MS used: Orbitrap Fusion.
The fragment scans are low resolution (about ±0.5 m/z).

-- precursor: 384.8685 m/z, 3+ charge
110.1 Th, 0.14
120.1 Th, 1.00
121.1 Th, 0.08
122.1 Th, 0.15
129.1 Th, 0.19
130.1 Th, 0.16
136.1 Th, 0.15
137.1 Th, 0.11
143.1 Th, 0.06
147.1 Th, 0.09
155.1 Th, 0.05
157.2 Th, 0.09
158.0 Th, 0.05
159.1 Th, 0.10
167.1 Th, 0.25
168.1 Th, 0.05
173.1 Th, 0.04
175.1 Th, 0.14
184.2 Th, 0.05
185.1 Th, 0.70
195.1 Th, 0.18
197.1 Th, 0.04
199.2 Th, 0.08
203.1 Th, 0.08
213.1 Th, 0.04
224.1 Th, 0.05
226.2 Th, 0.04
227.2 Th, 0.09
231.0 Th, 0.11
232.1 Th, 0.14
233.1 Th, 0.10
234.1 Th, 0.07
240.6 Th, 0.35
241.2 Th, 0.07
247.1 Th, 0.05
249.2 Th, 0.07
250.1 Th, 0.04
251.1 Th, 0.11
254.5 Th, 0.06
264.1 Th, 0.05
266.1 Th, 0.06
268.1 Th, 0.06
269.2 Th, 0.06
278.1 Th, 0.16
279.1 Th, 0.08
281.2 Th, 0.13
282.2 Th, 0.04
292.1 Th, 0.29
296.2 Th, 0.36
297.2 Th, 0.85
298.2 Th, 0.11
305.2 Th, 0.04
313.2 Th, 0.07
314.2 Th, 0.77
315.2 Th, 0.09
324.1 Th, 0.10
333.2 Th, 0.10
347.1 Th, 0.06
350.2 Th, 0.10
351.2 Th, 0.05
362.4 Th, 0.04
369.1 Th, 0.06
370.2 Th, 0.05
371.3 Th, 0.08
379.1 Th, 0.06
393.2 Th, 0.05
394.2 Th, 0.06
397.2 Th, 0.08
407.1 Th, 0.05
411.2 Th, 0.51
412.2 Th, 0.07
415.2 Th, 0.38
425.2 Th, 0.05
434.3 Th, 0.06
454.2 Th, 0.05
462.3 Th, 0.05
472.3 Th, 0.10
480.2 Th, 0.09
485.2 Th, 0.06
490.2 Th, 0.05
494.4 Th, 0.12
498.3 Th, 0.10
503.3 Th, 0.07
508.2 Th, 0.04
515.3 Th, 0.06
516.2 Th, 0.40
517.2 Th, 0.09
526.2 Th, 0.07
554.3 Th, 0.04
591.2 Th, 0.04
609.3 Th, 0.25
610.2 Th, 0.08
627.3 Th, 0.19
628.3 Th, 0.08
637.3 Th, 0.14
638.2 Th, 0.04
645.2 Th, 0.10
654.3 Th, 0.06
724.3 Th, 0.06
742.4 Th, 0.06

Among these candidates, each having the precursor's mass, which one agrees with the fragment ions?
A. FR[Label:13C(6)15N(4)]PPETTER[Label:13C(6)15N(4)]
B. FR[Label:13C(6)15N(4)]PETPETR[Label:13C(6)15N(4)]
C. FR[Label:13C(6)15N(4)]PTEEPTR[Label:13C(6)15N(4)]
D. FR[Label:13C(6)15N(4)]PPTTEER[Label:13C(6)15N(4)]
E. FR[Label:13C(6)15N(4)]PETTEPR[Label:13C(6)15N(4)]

Best fit: A
Matched ions (b and y): 15 for A, 12 for B, 10 for C, 13 for D and 9 for E.

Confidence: 0.99
Annotation: 120.1: imm F, 167.1: y1-H2O, 185.1: y1, 296.2: b2-H2O or y2-H2O, 297.2: b2-NH3 or y2-NH3, 314.2: y2 or b2, 393.2: b3-H2O, 394.2: b3-NH3, 397.2: y3-H2O, 411.2: b3, 412.2: b3 13C, 415.2: y3, 503.3: y8^2+, 508.2: b4, 516.2: y4, 517.2: y4 13C, 637.3: b5, 638.2: b5 13C, 645.2: y5, 742.4: y6